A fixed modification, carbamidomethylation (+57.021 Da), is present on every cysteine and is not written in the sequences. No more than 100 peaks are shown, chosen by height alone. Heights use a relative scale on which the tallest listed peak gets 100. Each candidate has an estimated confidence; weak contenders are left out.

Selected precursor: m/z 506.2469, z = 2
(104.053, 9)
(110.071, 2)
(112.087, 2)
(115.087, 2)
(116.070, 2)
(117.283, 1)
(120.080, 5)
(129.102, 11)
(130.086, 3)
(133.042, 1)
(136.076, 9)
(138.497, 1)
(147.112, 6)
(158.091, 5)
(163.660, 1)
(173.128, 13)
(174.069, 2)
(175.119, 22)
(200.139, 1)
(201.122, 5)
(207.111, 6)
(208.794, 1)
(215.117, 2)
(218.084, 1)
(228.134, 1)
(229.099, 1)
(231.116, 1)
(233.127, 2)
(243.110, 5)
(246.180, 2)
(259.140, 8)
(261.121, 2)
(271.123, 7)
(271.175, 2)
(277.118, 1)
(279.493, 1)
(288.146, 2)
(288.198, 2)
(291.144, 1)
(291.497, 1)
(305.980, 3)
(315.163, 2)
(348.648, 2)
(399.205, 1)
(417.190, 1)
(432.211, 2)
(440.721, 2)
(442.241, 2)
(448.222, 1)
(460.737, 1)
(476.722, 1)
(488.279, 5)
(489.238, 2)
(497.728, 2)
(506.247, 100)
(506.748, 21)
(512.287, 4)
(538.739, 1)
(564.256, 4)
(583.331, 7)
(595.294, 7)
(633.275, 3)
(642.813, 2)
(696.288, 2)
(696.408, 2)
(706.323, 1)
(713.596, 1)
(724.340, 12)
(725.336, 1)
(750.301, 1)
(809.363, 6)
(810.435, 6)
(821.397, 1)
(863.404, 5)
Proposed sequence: MREFCIR (very high)
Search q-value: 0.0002
Residues the ladder does not order: none
Peak identities:
mz,ion
175.12,y1
288.20,y2
448.22,y3
595.29,y4
724.34,y5
440.72,y6^2+
288.15,b2
417.19,b3
564.26,b4
158.09,y1-NH3
271.18,y2-NH3
706.32,y5-H2O
863.40,y6-NH3
432.21,y6-NH3^2+
271.12,b2-NH3
497.73,prec-NH3^2+
104.05,imm. M
112.09,imm. R-NH3
120.08,imm. F
133.04,imm. C(cam)
Likely also present: SINLALSHR (2+, m/z 505.79): b2 201.12, b3 315.16, y3 399.21, y4 512.29, y5 583.33, y6 696.41

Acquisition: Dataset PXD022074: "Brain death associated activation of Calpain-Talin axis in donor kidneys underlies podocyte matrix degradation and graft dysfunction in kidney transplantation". Derived from Homo sapiens. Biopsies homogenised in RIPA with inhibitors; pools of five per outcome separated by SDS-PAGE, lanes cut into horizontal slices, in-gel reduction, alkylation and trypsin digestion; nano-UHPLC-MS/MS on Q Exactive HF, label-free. The sample: run type: fraction series; material: kidney cortex biopsy, pooled; fraction: gel slice 14. Protease used: trypsin. Measurements were performed with Q Exactive HF as the instrument.